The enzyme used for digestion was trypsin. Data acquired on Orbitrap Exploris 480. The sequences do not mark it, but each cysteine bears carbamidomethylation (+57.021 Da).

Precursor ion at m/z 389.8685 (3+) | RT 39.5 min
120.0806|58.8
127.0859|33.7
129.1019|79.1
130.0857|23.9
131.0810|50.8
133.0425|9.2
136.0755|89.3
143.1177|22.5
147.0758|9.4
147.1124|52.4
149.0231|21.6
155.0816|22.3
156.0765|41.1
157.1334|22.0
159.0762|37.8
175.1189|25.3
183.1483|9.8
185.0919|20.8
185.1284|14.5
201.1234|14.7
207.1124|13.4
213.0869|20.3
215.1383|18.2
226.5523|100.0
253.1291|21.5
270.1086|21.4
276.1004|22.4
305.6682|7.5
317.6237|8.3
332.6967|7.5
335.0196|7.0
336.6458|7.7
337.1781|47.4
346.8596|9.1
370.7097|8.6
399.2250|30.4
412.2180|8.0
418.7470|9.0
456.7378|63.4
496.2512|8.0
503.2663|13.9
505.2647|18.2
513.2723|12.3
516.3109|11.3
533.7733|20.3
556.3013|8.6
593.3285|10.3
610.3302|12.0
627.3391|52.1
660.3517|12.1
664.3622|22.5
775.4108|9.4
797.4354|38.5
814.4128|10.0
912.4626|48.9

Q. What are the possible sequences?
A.
#1 TGPDGIARFPH, probability 99%

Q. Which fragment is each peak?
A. 456.7378 = y8 2+; 120.0806 = F immonium; 627.3391 = y5; 131.0810 = a2; 912.4626 = y8; 337.1781 = y9 3+; 156.0765 = y1; 797.4354 = y7; 159.0762 = b2; 399.2250 = y7 2+; 253.1291 = y2; 270.1086 = internal GPD; 533.7733 = y10 2+; 505.2647 = y9 2+; 610.3302 = internal PDGIAR; 370.7097 = y6 2+; 556.3013 = y4; 496.2512 = y9-H2O 2+